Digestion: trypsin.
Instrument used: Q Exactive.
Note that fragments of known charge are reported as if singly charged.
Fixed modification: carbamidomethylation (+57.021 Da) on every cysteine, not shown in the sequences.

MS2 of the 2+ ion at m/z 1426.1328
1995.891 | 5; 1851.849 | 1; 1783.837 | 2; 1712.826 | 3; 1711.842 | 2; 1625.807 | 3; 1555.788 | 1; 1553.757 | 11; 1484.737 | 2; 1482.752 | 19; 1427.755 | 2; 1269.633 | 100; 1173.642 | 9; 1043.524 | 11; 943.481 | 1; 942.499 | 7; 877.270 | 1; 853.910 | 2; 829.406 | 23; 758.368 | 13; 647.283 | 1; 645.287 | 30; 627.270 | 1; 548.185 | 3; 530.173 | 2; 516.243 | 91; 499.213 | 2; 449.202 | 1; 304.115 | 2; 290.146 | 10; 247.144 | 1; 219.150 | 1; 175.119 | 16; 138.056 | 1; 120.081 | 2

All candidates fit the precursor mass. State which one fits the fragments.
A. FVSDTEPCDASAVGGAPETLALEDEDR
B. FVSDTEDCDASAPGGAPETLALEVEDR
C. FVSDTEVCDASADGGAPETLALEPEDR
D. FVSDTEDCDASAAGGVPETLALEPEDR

D

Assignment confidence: very strong, 99%
What each peak is:
ion	m/z
y1	175.119
y2	290.146
y4	516.243
y5	645.287
y6	758.368
y7	829.406
y8	942.499
y9	1043.524
y11	1269.633
y14	1482.752
y15	1553.757
y17	1711.842
b2	247.144
b4	449.202
y4-NH3	499.213
y5-H2O	627.270
a2	219.150
internal SDT	304.115
Imm-F	120.081